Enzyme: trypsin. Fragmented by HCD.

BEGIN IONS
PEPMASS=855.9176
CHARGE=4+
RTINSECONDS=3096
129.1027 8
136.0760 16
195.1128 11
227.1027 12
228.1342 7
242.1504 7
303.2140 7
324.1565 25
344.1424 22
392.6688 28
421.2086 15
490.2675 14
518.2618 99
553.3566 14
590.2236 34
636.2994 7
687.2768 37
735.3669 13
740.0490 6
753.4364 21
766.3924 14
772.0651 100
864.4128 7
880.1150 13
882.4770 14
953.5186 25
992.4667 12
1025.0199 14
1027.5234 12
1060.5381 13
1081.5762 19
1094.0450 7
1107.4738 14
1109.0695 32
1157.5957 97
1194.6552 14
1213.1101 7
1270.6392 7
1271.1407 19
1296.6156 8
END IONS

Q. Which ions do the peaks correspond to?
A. {"303.2140": "y2 +RK", "553.3566": "y4 +HL", "753.4364": "y6 +AE", "882.4770": "y7 +E", "953.5186": "y8 +A", "1081.5762": "y9 +Q", "1194.6552": "y10 +L", "1025.0199": "y18 2+", "1060.5381": "y19 2+ +A", "1109.0695": "y20 2+ +P", "1157.5957": "y21 2+ +P", "772.0651": "y21 3+", "1270.6392": "y23 2+ +PE", "590.2236": "b5", "687.2768": "b6 +P", "1107.4738": "b10", "129.1027": "y1-H2O", "1213.1101": "y22-H2O 2+", "195.1128": "int(PP)", "227.1027": "int(EP)", "242.1504": "int(QL)", "324.1565": "int(EPP)", "421.2086": "int(EPPP)", "518.2618": "int(PPPPE)", "1271.1407": "y23 2+ isotope"}

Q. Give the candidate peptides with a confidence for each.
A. NQM(+15.99)AEPPPPEPPAGPSEVEQQLQAEAEHLRK (prob. 99%)

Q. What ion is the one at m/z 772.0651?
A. The ion observed at m/z 772.0651 is y21 3+. It represents the last 21 residues (PPAGPSEVEQQLQAEAEHLRK), charge 3+.

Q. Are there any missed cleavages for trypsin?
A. 1 left uncut: after R30.